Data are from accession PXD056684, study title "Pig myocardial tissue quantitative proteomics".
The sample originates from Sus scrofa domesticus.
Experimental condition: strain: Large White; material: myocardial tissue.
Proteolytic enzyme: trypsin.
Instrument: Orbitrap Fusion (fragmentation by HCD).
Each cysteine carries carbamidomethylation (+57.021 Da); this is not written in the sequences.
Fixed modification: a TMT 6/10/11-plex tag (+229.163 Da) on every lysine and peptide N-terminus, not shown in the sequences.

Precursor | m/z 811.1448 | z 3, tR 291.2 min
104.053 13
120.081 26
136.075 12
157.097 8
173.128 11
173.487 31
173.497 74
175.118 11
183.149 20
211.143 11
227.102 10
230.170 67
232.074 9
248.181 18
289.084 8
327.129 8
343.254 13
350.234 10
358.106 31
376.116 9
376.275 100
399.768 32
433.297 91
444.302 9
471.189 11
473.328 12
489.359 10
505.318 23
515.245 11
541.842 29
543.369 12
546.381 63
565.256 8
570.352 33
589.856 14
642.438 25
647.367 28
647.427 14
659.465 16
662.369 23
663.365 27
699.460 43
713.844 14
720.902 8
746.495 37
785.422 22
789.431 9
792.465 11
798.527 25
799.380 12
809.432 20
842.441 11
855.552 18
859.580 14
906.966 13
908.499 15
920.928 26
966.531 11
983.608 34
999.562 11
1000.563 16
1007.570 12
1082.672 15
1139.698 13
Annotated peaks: y1 +K (376.28) | y2 +G (433.30) | y3 +L (546.38) | y4 +I (659.47) | y5 +S (746.50) | y6 +I (859.58) | b1 +I (343.25) | b2 +T (444.30) | b3 +V (543.37) | b4 +V (642.44) | b5 +G (699.46) | b6 +V (798.53) | b7 +G (855.55) | b8 +Q (983.61) | b9 +V (1082.67) | b10 +G (1139.70) | imm. M (104.05) | cleaved tag (230.17)
Top hit: ITVVGVGQVGMACAISILGK (near certain)
Modified residues: only the fixed ones
Elemental formula: C102[13C]8H193N25[15N]2O29S2
Mass error: +0.7 ppm
Share of listed intensity explained: 43%
Order not fixed by the main ion series: M11-A14